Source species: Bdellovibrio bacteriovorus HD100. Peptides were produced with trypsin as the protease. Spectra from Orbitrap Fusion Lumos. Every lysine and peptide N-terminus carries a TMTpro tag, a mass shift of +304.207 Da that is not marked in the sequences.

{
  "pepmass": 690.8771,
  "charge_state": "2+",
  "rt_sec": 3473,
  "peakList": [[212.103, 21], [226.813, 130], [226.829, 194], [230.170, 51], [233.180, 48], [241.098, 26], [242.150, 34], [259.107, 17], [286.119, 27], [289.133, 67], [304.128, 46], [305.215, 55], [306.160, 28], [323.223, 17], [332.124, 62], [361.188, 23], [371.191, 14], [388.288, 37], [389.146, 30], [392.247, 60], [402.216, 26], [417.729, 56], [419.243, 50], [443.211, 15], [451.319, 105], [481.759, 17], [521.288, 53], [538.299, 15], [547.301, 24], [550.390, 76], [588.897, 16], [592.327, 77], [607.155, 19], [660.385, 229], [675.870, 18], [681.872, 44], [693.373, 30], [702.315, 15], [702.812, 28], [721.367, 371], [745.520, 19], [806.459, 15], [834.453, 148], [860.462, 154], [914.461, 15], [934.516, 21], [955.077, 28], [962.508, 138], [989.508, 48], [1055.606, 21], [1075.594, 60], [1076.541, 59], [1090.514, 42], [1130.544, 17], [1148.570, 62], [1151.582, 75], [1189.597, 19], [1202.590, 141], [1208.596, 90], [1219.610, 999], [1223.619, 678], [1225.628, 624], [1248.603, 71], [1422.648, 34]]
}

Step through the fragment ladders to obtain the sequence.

The 2+ precursor ion, m/z 690.8771, has neutral mass 1379.740 Da.

Start at 19.018 (water plus a proton) and follow the y series from the C-terminus:
y2 306.160: +287.142 = possibly M + R, or T + W
y3 419.243: +113.083 = L/I
y4 547.301: +128.058 = Q
y5 660.385: +113.084 = L/I
y7 860.462: +200.077 = possibly A + E, or C + P
y8 989.508: +129.046 = E
From the final y ion to the whole peptide (MH+): 391.24 = S with the terminal +304.21

From a start of one proton (1.007), the b ions read from the N-terminal end:
b1 392.247: +391.240 = S with the terminal +304.21
b2 521.288: +129.041 = E
b3 592.327: +71.039 = A
b4 721.367: +129.040 = E
b5 834.453: +113.086 = L/I
b6 962.508: +128.055 = Q
b7 1075.594: +113.086 = L/I
Mass difference, last b ion to MH+ minus H2O: 287.14 = possibly M + R, or T + W

That gives SEAELQL[287.142 Da]; these steps do not settle the rest. Each L may be isoleucine.

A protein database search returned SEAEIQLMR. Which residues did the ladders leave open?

MR weighs 287.142, for the gap of 287.142.
The peptide's calculated mass is 1379.740 Da.

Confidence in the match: very high, 99%
Annotation:
m/z 721.367: b4
m/z 660.385: y5
m/z 860.462: y7
m/z 834.453: b5
m/z 962.508: b6
m/z 592.327: b3
m/z 289.133: y2-NH3
m/z 392.247: b1
m/z 1075.594: b7
m/z 305.215: intact tag
m/z 521.288: b2
m/z 419.243: y3
m/z 989.508: y8
m/z 681.872: prec-H2O++
m/z 693.373: a4
m/z 306.160: y2
m/z 402.216: y3-NH3
m/z 547.301: y4
m/z 934.516: a6
m/z 1189.597: b8-NH3
m/z 806.459: a5
m/z 443.211: internal-EAEI
m/z 371.191: internal-EIQ